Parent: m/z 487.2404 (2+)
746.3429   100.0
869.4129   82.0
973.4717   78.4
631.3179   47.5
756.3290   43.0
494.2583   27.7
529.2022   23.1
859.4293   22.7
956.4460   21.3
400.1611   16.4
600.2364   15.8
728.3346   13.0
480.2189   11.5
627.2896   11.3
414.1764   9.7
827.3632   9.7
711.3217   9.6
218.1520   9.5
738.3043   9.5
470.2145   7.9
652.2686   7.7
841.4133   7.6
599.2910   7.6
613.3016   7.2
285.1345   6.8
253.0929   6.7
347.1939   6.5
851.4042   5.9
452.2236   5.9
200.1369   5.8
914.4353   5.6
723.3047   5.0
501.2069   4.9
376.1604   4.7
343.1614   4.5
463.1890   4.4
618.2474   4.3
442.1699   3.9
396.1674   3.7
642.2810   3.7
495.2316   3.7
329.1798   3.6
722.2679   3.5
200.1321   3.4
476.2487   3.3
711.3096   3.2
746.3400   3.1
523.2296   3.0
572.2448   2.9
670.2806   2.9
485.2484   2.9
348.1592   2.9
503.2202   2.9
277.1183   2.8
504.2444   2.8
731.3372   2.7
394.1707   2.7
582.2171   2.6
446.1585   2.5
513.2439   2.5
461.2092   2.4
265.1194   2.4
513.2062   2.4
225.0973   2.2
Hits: {"NIDHFEAK": "99%"}
Elemental formula: C43H64N12O14
Share of listed intensity explained: 67%
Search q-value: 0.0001
From protein: Bile pigment transporter 1 (BPT1, P14772)
Organism: Saccharomyces cerevisiae
Neutral mass: 972.466 Da
What each peak is:
ion	m/z
y2	218.1520
y3	347.1939
y4	494.2583
y5	631.3179
y6	746.3429
y7	859.4293
b3	343.1614
b4	480.2189
b5	627.2896
b6	756.3290
b7	827.3632
y3-H2O	329.1798
y4-H2O	476.2487
y5-H2O	613.3016
y6-H2O	728.3346
y7-H2O	841.4133
b4-NH3	463.1890
a2	200.1369
a4	452.2236
a5	599.2910
precursor	973.4717
internal-DH-CO	225.0973
internal-DH	253.0929
internal-FE	277.1183
internal-HF	285.1345
internal-HFE-H2O	396.1674
internal-DHF	400.1611
internal-HFE	414.1764
internal-IDHF	513.2439
internal-DHFE	529.2022

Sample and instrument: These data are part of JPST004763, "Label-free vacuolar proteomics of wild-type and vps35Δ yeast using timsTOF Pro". organism=Saccharomyces cerevisiae. Experimental condition: strain: BY4741; material: isolated vacuoles; genotype: vps35 deletion; time: stationary phase. Digestion of the proteins employed trypsin. Spectra from timsTOF Pro.